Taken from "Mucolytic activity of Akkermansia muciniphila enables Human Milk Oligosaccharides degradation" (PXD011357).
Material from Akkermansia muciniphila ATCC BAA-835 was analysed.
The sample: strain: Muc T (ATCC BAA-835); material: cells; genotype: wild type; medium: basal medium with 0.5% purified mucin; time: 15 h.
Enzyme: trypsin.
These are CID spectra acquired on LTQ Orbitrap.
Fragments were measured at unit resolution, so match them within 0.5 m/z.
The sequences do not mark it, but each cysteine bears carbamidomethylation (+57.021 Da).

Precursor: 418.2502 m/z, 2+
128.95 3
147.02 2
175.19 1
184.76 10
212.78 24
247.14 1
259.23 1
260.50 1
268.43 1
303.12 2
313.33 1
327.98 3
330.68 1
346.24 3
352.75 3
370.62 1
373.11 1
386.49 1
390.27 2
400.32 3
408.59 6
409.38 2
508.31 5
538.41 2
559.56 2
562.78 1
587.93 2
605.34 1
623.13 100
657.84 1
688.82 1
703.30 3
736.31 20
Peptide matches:
* VLDFLTK | 99%
Chemical formula: C40H66N8O11
Calculated monoisotopic mass: 834.4851 Da
Error: +0.9 ppm
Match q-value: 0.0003
From protein: Trigger factor (tig, B2UQZ3)
Position in protein: 421-427
Observed mass: 834.486 Da
Ions assigned: y1-H2O at 128.95, a2 at 184.76, b2 at 212.78, y5-H2O²⁺ at 303.12, b3 at 327.98, y4 at 508.31, b5 at 587.93, y5 at 623.13, y6 at 736.31